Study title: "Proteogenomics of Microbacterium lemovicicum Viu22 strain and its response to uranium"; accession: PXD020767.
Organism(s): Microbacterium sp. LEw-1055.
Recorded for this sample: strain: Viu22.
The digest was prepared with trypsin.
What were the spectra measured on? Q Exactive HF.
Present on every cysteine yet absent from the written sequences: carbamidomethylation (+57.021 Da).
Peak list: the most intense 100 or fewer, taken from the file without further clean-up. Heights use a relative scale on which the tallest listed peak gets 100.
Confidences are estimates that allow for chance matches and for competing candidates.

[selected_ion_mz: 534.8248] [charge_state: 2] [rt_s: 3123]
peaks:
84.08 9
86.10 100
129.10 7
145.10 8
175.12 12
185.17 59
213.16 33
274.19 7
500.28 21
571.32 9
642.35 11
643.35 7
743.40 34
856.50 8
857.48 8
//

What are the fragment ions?
175.12 [y1 +R] | 274.19 [y2 +V] | 500.28 [y4 +PE] | 571.32 [y5 +A] | 642.35 [y6 +A] | 743.40 [y7 +T] | 856.50 [y8 +L] | 213.16 [b2 +VL] | 185.17 [a2] | 86.10 [Imm-L/I] | 643.35 [y6 isotope]

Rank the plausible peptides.
VLLTAAPEVR (near certain, 99%)

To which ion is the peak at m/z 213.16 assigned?
It is b2 at m/z 213.16: the first 2 residues (VL), charge 1+.

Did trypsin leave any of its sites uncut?
None present.

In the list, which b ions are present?
b2.